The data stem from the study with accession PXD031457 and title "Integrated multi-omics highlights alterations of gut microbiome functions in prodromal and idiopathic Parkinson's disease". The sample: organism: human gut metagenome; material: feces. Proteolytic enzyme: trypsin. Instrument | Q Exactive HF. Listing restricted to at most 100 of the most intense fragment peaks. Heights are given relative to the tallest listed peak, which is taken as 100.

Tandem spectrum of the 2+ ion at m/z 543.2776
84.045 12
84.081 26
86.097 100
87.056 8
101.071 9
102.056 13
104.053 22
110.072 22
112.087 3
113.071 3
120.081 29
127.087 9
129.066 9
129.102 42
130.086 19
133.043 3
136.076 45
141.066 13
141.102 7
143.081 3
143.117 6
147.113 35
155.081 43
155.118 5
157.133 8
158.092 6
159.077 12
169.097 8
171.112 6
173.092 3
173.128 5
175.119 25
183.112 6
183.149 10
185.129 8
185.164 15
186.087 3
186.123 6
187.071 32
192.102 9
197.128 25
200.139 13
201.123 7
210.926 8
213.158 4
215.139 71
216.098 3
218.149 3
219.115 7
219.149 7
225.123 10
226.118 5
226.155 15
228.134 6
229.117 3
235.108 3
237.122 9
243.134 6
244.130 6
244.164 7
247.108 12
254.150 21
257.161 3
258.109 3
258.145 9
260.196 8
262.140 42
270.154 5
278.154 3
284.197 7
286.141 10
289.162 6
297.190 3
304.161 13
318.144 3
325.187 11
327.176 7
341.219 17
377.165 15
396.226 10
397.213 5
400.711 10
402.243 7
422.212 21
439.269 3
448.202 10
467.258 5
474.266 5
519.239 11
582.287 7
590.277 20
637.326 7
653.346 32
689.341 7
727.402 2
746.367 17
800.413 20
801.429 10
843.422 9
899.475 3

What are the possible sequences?
ELPGVAAADDK
Chance of being right: 0.85

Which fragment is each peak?
84.05 (Imm-E-H2O), 84.08 (Imm-K-NH3), 86.10 (Imm-L/I), 102.06 (a(1)), 129.10 (y(1)-H2O), 130.09 (y(1)-NH3), 147.11 (y(1)), 215.14 (a(2)), 225.12 (b(2)-H2O), 228.13 (internal GVA), 243.13 (b(2)), 244.13 (y(2)-H2O), 254.15 (internal PGV), 258.11 (internal AAD), 262.14 (y(2)), 325.19 (internal PGVA), 377.17 (y(3)), 396.23 (internal PGVAA), 397.21 (b(4)), 422.21 (y(9)(2+)), 448.20 (y(4)), 467.26 (internal PGVAAA), 519.24 (y(5)), 590.28 (y(6)), 689.34 (y(7)), 746.37 (y(8)), 843.42 (y(9))

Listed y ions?
y1, y2, y3, y4, y5, y6, y7, y8 and y9.